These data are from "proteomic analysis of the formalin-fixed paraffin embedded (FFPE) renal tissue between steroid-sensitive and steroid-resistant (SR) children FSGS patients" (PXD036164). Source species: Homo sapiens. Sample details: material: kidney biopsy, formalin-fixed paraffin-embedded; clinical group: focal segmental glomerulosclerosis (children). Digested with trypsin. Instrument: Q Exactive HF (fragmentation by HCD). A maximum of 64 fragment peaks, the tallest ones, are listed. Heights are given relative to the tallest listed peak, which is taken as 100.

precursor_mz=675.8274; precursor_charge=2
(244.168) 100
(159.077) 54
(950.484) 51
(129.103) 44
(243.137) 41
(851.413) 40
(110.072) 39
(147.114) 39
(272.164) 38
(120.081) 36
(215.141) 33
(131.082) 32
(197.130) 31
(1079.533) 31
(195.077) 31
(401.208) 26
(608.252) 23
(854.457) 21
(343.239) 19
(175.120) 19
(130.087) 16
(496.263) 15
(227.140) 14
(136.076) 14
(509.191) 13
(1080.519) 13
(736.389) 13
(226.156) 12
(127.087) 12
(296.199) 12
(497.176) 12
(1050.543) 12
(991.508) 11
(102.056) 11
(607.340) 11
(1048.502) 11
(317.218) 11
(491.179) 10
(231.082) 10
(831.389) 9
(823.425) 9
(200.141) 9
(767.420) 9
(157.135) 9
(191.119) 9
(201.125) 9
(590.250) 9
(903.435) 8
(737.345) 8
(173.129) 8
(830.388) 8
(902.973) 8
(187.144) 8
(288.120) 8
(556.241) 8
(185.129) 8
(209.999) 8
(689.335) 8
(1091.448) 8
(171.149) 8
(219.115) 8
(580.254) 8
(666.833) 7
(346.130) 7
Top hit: (+27.99)-MAEHSYSSLGLK
Confidence in the match: likely
Identified fragments:
(244.168) 100 <?>
(159.077) 54 <?>
(950.484) 51 <?>
(129.103) 44 <y1-H2O>
(243.137) 41 <?>
(851.413) 40 <?>
(110.072) 39 <imm. H>
(147.114) 39 <y1>
(272.164) 38 <?>
(120.081) 36 <?>
(215.141) 33 <?>
(131.082) 32 <?>
(197.130) 31 <?>
(1079.533) 31 <?>
(195.077) 31 <?>
(401.208) 26 <?>
(608.252) 23 <?>
(854.457) 21 <y8>
(343.239) 19 <?>
(175.120) 19 <?>
(130.087) 16 <y1-NH3>
(496.263) 15 <y9^2>
(227.140) 14 <?>
(136.076) 14 <imm. Y>
(509.191) 13 <?>
(1080.519) 13 <?>
(736.389) 13 <?>
(226.156) 12 <?>
(127.087) 12 <?>
(296.199) 12 <?>
(497.176) 12 <b4>
(1050.543) 12 <?>
(991.508) 11 <y9>
(102.056) 11 <imm. E>
(607.340) 11 <?>
(1048.502) 11 <?>
(317.218) 11 <y3>
(491.179) 10 <?>
(231.082) 10 <b2>
(831.389) 9 <?>
(823.425) 9 <?>
(200.141) 9 <?>
(767.420) 9 <y7>
(157.135) 9 <?>
(191.119) 9 <?>
(201.125) 9 <?>
(590.250) 9 <?>
(903.435) 8 <?>
(737.345) 8 <?>
(173.129) 8 <?>
(830.388) 8 <?>
(902.973) 8 <?>
(187.144) 8 <?>
(288.120) 8 <?>
(556.241) 8 <?>
(185.129) 8 <?>
(209.999) 8 <?>
(689.335) 8 <?>
(1091.448) 8 <b10>
(171.149) 8 <?>
(219.115) 8 <?>
(580.254) 8 <?>
(666.833) 7 <?>
(346.130) 7 <?>